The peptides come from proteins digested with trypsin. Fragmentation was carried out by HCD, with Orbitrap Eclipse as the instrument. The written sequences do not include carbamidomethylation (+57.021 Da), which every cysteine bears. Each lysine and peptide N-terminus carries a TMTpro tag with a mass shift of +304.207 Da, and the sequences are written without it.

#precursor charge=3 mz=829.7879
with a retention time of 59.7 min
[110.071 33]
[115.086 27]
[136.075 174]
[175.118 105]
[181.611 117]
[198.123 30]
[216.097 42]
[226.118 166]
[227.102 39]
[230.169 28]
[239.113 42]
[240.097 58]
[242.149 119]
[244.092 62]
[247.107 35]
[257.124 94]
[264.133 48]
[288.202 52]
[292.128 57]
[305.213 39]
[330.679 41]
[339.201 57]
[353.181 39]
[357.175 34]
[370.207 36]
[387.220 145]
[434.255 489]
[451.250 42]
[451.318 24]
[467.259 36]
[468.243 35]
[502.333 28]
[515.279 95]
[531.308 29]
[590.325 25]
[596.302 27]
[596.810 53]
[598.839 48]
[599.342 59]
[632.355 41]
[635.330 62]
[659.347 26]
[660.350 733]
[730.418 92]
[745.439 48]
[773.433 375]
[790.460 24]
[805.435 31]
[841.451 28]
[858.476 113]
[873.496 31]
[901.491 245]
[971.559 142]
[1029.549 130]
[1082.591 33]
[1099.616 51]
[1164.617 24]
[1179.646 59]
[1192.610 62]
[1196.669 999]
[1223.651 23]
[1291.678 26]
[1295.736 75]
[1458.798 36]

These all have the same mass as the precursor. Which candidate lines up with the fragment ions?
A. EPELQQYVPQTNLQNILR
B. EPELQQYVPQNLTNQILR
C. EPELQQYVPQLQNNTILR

C, EPELQQYVPQLQNNTILR.

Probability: 0.99
Peak assignments:
1196.669	y10
660.350	b3
434.255	b1
773.433	b4
901.491	b5
136.075	immonium Y
226.118	internal-PQ
971.559	y8
1029.549	b6
242.149	internal-LQ
858.476	y7
175.118	y1
257.124	internal-QQ
730.418	y6
1295.736	y11
1192.610	b7
1179.646	y10-NH3
599.342	y10++ isotope
339.201	internal-PQL
292.128	internal-QY
288.202	y2
1099.616	y9
598.839	y10++
745.439	a4
264.133	internal-QY-CO
216.097	internal-NT
632.355	a3
227.102	internal-PE
305.213	whole tag
1458.798	y12
370.207	internal-LQQ
467.259	internal-PQLQ
468.243	internal-PELQ
1082.591	y9-NH3
873.496	a5
198.123	internal-PQ-CO
531.308	b2
502.333	y4
841.451	y7-NH3
596.302	internal-PELQQ
1291.678	b8
590.325	y10-NH3++
1164.617	a7